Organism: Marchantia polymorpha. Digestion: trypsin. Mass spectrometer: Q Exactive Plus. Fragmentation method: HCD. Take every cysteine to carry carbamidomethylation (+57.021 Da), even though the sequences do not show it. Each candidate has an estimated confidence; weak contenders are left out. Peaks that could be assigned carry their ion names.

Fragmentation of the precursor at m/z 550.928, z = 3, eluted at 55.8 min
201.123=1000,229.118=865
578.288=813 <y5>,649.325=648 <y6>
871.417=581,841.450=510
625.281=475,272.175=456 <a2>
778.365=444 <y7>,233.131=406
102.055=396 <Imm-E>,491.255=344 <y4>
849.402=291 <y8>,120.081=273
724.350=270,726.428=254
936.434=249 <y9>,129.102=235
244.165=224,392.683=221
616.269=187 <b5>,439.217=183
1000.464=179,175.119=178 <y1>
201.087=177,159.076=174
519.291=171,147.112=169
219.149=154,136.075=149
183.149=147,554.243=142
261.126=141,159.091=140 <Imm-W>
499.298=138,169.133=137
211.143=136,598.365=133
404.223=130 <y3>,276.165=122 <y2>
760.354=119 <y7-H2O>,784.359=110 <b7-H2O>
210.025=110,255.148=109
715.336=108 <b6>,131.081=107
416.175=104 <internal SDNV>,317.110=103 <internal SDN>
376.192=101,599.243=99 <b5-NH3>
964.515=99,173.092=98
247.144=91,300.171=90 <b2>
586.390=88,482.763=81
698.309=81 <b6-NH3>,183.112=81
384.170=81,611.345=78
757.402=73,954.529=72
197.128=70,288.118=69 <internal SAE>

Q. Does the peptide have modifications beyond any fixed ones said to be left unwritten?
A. No modification to report.

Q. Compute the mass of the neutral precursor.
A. It is 1649.762 Da, since (m/z − 1.00728) × 3 gives that value.

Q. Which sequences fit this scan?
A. WISDNVSAEASSQTR (almost certain)
Looks chimeric with: M(+15.99)LDGAVNLPR [z=2] - 261.126 b2, 499.298 y4, 598.365 y5, 841.450 y8, 954.529 y9